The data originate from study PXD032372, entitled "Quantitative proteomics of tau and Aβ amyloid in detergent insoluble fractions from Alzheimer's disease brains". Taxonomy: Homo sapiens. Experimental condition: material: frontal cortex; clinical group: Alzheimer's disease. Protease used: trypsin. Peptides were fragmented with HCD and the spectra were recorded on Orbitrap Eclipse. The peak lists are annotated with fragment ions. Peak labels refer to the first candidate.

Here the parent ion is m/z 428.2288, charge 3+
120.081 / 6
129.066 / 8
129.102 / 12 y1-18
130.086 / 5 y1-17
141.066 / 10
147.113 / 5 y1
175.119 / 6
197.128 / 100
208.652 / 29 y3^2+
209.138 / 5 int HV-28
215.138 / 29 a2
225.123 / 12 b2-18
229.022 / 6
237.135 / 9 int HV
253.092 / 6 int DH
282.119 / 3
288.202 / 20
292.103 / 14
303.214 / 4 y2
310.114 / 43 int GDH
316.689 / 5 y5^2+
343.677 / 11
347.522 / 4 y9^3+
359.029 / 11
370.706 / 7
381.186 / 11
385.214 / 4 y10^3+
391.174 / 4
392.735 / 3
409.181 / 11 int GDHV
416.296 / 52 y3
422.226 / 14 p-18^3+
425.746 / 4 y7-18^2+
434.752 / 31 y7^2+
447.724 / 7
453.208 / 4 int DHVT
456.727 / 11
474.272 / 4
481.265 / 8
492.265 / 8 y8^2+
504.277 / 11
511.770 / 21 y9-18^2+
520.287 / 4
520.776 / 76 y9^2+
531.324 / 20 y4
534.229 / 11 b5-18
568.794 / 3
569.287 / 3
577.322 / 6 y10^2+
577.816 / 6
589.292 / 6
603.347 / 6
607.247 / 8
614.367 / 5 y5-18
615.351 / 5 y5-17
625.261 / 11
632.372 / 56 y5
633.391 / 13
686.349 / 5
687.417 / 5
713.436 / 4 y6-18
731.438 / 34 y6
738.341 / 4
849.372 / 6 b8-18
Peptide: ELGDHVTN[+0.9840]LRK, 0.99
Mods: deamidation on N8
Explained intensity: 62%
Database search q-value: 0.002
Species: Homo sapiens
Residues the ladder does not order: none